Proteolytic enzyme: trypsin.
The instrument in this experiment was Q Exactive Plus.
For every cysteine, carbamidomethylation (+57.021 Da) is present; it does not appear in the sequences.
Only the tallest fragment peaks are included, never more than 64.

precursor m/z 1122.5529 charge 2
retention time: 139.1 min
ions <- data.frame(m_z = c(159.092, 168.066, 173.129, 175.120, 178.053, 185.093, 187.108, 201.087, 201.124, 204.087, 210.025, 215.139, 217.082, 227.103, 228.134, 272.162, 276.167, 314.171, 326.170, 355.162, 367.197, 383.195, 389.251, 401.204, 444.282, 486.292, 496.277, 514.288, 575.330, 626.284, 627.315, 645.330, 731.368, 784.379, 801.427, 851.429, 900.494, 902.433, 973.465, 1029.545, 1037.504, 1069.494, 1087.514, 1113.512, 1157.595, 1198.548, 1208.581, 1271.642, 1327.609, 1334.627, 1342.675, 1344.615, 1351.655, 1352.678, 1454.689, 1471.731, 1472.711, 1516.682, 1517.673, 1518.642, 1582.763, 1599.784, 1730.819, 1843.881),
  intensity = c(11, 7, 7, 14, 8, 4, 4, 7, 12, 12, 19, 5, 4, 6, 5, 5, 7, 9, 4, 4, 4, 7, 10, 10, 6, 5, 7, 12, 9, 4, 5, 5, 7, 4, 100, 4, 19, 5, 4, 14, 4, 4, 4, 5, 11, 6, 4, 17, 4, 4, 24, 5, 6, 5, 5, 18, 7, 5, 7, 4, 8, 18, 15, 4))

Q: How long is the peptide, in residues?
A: It contains 19 residues.

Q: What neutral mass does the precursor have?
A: 2243.091 Da, obtained as 2 × (m/z − 1.00728).

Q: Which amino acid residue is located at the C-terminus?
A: Residue: arginine (R).

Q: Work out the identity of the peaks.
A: 175.120 is y1 +R, 276.167 is y2 +T, 389.251 is y3 +L, 575.330 is y4 +W, 801.427 is y6 +PE, 900.494 is y7 +V, 1029.545 is y8 +E, 1157.595 is y9 +Q, 1271.642 is y10 +N, 1342.675 is y11 +A, 1471.731 is y12 +E, 1599.784 is y13 +Q, 1730.819 is y14 +M, 201.124 is b2 +SL, 272.162 is b3 +A, 401.204 is b4 +E, 514.288 is b5 +L, 645.330 is b6 +M, 902.433 is b8 +QE, 973.465 is b9 +A, 1087.514 is b10 +N, 1344.615 is b12 +QE, 1454.689 is y12-17, 1582.763 is y13-17, 383.195 is b4-18, 496.277 is b5-18, 627.315 is b6-18, 1069.494 is b10-18, 1198.548 is b11-17, 173.129 is a2, 486.292 is a5, 201.087 is int(AE), 215.139 is int(LT), 227.103 is int(PE), 314.171 is int(LAE), 326.170 is int(EVP), 159.092 is immonium W

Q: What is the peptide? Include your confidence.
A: SLAELMQEANQEVPEWLTR
Conf.: near certain, 99%

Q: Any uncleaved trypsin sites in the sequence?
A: The peptide contains none.

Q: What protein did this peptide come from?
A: DEAD-box ATP-dependent RNA helicase 11 (RH11, Q8LA13), residues 522 to 540 (other genes whose proteins hold it: 1).

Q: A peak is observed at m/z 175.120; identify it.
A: Assignment for m/z 175.120: y1, i.e. the last residue (R), charge 1+.